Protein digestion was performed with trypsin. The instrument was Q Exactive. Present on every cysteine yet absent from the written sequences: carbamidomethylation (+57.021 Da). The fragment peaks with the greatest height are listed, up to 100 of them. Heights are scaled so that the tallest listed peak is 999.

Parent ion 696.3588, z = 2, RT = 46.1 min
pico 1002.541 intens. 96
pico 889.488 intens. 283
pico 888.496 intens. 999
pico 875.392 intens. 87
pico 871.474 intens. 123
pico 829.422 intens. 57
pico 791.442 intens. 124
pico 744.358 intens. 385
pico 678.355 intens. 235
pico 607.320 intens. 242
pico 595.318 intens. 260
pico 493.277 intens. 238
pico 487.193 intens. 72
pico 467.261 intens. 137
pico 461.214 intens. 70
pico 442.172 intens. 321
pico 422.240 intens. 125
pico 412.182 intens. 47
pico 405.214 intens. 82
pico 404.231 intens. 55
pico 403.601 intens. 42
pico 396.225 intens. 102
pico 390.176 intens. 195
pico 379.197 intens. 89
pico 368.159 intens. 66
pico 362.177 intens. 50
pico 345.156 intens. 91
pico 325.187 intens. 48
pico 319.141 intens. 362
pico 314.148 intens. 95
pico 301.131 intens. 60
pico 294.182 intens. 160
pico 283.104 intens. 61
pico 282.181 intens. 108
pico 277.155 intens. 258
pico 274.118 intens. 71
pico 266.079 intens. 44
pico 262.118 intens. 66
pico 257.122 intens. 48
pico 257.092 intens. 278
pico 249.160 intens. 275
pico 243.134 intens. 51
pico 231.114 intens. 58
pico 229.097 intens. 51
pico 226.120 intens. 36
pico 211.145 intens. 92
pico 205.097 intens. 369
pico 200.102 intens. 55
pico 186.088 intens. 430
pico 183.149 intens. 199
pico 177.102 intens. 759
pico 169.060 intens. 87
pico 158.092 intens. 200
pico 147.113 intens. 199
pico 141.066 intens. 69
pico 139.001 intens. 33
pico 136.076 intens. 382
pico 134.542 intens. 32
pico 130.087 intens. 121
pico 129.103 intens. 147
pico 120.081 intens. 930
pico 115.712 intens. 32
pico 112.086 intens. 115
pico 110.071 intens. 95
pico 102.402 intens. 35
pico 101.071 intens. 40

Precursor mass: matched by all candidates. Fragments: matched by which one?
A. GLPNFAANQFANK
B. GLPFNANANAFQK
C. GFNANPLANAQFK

It's C: GFNANPLANAQFK. Matches (b and y ions) = 2 for A, 5 for B and 13 for C.

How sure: 0.99
Matched peaks: immonium Q 101.07, immonium F 120.08, y1-H2O 129.10, y1-NH3 130.09, y1 147.11, internal NA-CO 158.09, a2 177.10, internal PL-CO 183.15, internal NA 186.09, internal AQ 200.10, b2 205.10, internal PL 211.15, internal ANA 257.12, internal FN 262.12, y2-NH3 277.16, internal PLA 282.18, y2 294.18, b3-H2O 301.13, internal NAQ 314.15, b3 319.14, internal NPL 325.19, b4 390.18, y7²⁺ 396.23, y3-H2O 404.23, y3-NH3 405.21, y3 422.24, internal NAQF 461.21, internal PLANA 467.26, b5-NH3 487.19, y4 493.28, internal PLANAQ 595.32, y5 607.32, y6 678.36, y7 791.44, y8-NH3 871.47, y8 888.50, y9 1002.54